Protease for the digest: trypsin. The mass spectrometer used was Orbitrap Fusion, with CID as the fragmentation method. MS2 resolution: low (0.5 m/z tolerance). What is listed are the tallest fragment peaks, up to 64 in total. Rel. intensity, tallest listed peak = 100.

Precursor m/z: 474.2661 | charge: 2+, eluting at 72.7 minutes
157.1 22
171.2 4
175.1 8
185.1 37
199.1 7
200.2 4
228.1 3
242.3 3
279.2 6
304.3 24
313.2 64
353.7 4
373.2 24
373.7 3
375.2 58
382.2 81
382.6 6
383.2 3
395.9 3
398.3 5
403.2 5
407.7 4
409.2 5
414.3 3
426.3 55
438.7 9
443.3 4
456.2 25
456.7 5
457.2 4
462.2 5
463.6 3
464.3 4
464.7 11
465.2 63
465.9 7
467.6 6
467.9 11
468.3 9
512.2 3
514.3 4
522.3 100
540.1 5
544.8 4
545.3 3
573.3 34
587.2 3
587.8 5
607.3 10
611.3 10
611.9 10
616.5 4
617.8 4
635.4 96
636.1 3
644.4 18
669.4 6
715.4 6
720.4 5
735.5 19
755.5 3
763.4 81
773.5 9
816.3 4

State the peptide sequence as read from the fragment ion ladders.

The precursor has m/z 474.2661 and charge 2+, which gives a neutral mass of 946.518 Da.

For the y series, read from the C-terminus and start from water plus a proton (19.018):
y1 175.1: +156.1 = R
y2 304.3: +129.2 = E
y3 375.2: +70.9 = A
y4 522.3: +147.1 = F
y5 635.4: +113.1 = L/I
y6 763.4: +128.0 = K/Q
Final y -> MH+: 184.1 = possibly A + L/I, or P + S

Series: b; read from: N-terminus; start: a proton (1.007):
b2 185.1: +184.1 = possibly A + L/I, or P + S
b3 313.2: +128.1 = K/Q
b4 426.3: +113.1 = L/I
b5 573.3: +147.0 = F
b6 644.4: +71.1 = A
b7 773.5: +129.1 = E
Beyond the last b ion, up to the whole peptide (MH+, less water): 156.0 = R

Result: {184.1}(K/Q)LFAER, incomplete where a mass is shown. Each L may be isoleucine.

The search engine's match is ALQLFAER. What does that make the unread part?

184.1 = AL (calculated 184.121)
The peptide's calculated mass is 946.524 Da.

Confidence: 0.99
Annotation: {"a2 or y1-H2O": 157.1, "y1": 175.1, "b2": 185.1, "y2": 304.3, "b3": 313.2, "y6-H2O++": 373.2, "y3": 375.2, "y6++": 382.2, "a4": 398.3, "b4-NH3": 409.2, "b4": 426.3, "y7++": 438.7, "precursor-H2O++": 465.2, "y4": 522.3, "b5": 573.3, "y5": 635.4, "b6": 644.4, "b7-H2O": 755.5, "y6": 763.4, "b7": 773.5}